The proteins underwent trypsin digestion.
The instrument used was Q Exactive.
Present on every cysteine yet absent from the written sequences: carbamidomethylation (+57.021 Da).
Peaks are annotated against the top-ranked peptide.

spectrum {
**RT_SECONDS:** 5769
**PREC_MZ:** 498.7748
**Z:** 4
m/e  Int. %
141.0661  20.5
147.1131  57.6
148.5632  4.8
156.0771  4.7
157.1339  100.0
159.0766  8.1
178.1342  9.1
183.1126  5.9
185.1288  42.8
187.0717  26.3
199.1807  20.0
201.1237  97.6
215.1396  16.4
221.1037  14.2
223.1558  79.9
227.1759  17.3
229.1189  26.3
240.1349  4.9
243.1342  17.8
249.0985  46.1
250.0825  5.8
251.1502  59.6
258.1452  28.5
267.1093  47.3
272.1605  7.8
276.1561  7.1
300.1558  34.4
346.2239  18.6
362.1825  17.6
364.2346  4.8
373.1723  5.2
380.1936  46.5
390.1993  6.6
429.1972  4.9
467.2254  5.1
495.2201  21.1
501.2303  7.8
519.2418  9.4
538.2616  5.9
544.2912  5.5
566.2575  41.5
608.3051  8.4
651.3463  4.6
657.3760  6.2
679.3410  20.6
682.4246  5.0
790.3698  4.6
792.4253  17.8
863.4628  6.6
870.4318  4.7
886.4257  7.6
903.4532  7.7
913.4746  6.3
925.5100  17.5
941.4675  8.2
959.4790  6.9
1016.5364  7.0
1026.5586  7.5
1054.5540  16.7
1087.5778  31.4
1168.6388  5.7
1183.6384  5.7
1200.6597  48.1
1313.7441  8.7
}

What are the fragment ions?
mz,ion
147.1131,y(1) +K
276.1561,y(2) +E
390.1993,y(3) +N
519.2418,y(4) +E
790.3698,y(6) +RD
903.4532,y(7) +L
1016.5364,y(8) +L
1087.5778,y(9) +A
544.2912,y(9)++
1200.6597,y(10) +L
1313.7441,y(11) +I
657.3760,y(11)++
185.1288,b(2) +IA
300.1558,b(3) +D
679.3410,b(6) +LEH
792.4253,b(7) +I
258.1452,y(2)-H2O
373.1723,y(3)-NH3
501.2303,y(4)-H2O
886.4257,y(7)-NH3
1183.6384,y(10)-NH3
157.1339,a(2)
272.1605,a(3)
651.3463,a(6)
362.1825,int. LEH-H2O
364.2346,int. HIL
380.1936,int. LEH
429.1972,int. ADLE
495.2201,int. DLEH

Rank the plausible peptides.
IADLEHILALLRDENEK
Certainty: 0.99
Could also be: -

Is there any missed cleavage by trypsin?
Yes; the enzyme missed 1, after R12.

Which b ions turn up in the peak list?
b2, b3, b6 and b7.

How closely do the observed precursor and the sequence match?
Error in ppm: +0.7 (calculated m/z 498.7745).